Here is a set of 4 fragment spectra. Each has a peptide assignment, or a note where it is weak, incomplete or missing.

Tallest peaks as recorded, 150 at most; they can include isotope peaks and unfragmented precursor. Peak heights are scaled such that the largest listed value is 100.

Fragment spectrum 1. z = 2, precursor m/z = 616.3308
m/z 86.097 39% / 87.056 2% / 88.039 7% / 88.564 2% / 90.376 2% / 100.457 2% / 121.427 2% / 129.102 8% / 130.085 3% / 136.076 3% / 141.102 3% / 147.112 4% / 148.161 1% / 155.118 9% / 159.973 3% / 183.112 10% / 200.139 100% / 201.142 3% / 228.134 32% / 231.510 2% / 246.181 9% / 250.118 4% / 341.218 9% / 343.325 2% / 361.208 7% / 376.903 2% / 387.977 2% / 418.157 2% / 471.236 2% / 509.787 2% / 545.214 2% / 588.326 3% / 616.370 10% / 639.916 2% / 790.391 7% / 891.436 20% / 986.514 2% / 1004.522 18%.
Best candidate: NILTSN(+0.98)NIDVK
Confidence in the match: 0.85
Lower-ranked matches: NILTSNN(+0.98)IDVK 0.10
The doubt is over which residue is modified.
Modified residues: deamidation on N6
Elemental formula: C52H90N14O20
Theoretical neutral mass: 1230.6456 Da
Error: +1.2 ppm
Bonds covered: 6 of 10
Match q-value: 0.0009
Assigned peaks under the best match: 86.097 = imm. L/I, 87.056 = a1, 88.039 = imm. D, 129.102 = y1-H2O, 130.085 = y1-NH3, 147.112 = y1, 200.139 = a2, 201.142 = a2 iso1, 228.134 = b2, 246.181 = y2, 341.218 = b3, 361.208 = y3, 418.157 = int(TSN(+0.98)N), 790.391 = y7, 891.436 = y8, 986.514 = y9-H2O, 1004.522 = y9

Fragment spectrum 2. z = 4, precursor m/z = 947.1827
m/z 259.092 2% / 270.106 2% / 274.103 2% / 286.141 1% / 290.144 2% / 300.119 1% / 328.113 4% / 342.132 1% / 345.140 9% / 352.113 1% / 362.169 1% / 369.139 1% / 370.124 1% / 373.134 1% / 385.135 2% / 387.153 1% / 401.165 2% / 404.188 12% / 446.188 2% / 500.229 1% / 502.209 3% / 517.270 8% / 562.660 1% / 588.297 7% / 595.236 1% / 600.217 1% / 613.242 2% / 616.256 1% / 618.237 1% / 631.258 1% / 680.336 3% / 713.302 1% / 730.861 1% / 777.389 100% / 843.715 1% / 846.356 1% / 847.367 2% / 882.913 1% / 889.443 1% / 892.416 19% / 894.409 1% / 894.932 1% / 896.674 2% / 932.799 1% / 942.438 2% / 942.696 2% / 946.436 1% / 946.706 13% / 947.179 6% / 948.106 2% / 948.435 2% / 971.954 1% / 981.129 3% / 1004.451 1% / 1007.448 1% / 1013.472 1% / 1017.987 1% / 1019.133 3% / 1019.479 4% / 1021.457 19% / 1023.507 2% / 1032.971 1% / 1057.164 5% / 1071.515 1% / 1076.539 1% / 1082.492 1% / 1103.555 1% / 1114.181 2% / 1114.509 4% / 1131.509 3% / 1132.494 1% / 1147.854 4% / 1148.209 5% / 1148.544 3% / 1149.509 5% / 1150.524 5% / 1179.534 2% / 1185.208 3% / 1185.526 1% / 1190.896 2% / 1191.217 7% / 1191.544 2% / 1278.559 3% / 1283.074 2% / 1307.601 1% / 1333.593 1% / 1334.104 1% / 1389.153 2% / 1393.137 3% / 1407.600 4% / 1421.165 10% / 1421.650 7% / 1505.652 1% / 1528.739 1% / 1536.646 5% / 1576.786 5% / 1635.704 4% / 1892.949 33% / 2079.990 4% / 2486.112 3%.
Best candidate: SQETGDLDVGGLQETDKIIEVEEEQEDPYLNDR, carrying a sodium ion in place of a proton (+21.982 Da) at an undetermined site
Confidence in the match: 0.90
Lower-ranked matches: none
Assigned peaks: 259.092 = int(EE), 274.103 = int(TGD), 286.141 = int(GDL), 290.144 = y2, 328.113 = b3-NH3, 342.132 = int(EDP), 345.140 = b3, 369.139 = int(EEQ-H2O), 373.134 = int(QED), 387.153 = int(EEQ), 401.165 = int(GDLD), 404.188 = y3, 446.188 = b4, 517.270 = y4, 600.217 = b6-H2O, 618.237 = b6, 680.336 = y5, 713.302 = b7-H2O, 777.389 = y6, 846.356 = b8, 892.416 = y7, 947.179 = p⁴⁺, 1019.133 = y26³⁺, 1021.457 = y8, 1114.181 = y29³⁺, 1114.509 = y29³⁺ iso1, 1131.509 = y9-H2O, 1132.494 = y9-NH3, 1147.854 = y30³⁺, 1149.509 = y9, 1278.559 = y10, 1307.601 = y21²⁺, 1407.600 = y11, 1421.165 = y24²⁺, 1536.646 = y12, 1635.704 = y13, 2486.112 = y20

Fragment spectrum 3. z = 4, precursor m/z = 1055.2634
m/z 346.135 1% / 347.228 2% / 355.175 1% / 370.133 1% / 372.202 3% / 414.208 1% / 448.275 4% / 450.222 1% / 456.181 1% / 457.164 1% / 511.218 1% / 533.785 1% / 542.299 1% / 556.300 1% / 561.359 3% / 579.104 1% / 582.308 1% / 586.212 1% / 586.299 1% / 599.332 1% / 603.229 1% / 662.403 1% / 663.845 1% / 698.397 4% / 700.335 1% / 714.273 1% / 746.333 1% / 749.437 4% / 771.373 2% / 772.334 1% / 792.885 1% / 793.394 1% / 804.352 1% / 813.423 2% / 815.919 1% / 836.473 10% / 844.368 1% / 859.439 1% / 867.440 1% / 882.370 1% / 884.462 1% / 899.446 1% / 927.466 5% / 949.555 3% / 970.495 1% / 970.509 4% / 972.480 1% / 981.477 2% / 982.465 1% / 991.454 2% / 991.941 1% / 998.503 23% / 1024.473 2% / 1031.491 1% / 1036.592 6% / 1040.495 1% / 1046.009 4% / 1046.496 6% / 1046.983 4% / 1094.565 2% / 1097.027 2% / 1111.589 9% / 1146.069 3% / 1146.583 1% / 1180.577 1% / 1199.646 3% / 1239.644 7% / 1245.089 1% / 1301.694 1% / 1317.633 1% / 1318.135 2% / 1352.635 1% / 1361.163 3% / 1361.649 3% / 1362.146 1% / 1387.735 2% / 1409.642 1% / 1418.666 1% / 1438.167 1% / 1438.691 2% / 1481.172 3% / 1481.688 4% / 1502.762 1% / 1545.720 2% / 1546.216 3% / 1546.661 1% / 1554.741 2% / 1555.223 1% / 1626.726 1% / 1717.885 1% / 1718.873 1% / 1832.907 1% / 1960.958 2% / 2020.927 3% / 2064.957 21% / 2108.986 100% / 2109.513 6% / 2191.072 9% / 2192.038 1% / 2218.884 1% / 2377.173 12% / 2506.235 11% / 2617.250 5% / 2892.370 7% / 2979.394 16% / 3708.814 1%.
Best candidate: (+57.02)-VQWKVDNALQSGNSQESVTEQDSKDSTYSLSSTLTLSK
Confidence in the match: 0.60
Lower-ranked matches: VQWK(+57.02)VDNALQSGNSQESVTEQDSKDSTYSLSSTLTLSK 0.15
The doubt is over which residue is modified.
Assigned peaks under the best match: 346.135 = int(SGNS), 347.228 = y3, 448.275 = y4, 556.300 = b9²⁺, 561.359 = y5, 582.308 = b4-NH3, 599.332 = b4, 662.403 = y6, 663.845 = b11²⁺, 698.397 = b5, 749.437 = y7, 792.885 = b14²⁺, 793.394 = b14²⁺ iso1, 813.423 = b6, 815.919 = y15²⁺, 836.473 = y8, 859.439 = y16²⁺, 927.466 = b7, 949.555 = y9, 970.509 = a8, 972.480 = y18-NH3²⁺, 981.477 = b8-NH3, 998.503 = b8, 1036.592 = y10, 1094.565 = b9-NH3, 1111.589 = b9, 1180.577 = y22-NH3²⁺, 1199.646 = y11, 1239.644 = b10, 1245.089 = y23-NH3²⁺, 1317.633 = y24²⁺, 1318.135 = y24²⁺ iso1, 1352.635 = y25-NH3²⁺, 1361.163 = y25²⁺, 1387.735 = y13, 1409.642 = y26-NH3²⁺, 1438.167 = y27-NH3²⁺, 1481.172 = y28-H2O²⁺, 1502.762 = y14, 1545.720 = y29-NH3²⁺, 1546.216 = y29-NH3²⁺ iso1, 1626.726 = b29-NH3²⁺, 1717.885 = y16, 1832.907 = y17, 1960.958 = y18, 2109.513 = p²⁺, 2191.072 = y20, 2377.173 = y22, 2506.235 = y23, 2617.250 = y24-NH3, 2892.370 = y27, 2979.394 = y28

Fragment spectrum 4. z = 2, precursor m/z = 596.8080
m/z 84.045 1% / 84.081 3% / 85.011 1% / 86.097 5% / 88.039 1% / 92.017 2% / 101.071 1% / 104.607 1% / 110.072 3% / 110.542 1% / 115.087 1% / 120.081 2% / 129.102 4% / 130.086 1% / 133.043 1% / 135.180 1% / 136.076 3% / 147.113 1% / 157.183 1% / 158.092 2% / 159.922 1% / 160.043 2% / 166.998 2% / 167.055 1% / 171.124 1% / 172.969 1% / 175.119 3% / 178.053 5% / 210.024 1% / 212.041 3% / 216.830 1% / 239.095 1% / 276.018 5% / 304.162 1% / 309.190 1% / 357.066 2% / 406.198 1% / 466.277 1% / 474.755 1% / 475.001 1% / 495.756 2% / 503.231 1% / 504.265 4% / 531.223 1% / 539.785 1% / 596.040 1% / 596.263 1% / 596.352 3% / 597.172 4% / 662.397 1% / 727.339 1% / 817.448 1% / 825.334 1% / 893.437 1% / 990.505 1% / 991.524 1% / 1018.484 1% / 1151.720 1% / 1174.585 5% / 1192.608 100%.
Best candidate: NAPPEPVPPPR + a sodium ion in place of a proton (+21.982 Da) (site open)
Confidence in the match: 0.40
Lower-ranked matches: none
Assigned peaks: 158.092 = a2, 175.119 = y1, 466.277 = y4, 495.756 = y9-NH3²⁺, 504.265 = y9²⁺, 531.223 = b5, 539.785 = y10²⁺, 662.397 = y6, 727.339 = b7, 893.437 = y8-NH3, 990.505 = y9-NH3, 1018.484 = b10, 1192.608 = p

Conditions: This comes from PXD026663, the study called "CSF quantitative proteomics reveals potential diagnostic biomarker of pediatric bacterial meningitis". Organism(s): Homo sapiens. Digestion protease: trypsin. Acquired on Q Exactive. The software merged each recognised isotope cluster into one peak at charge 1.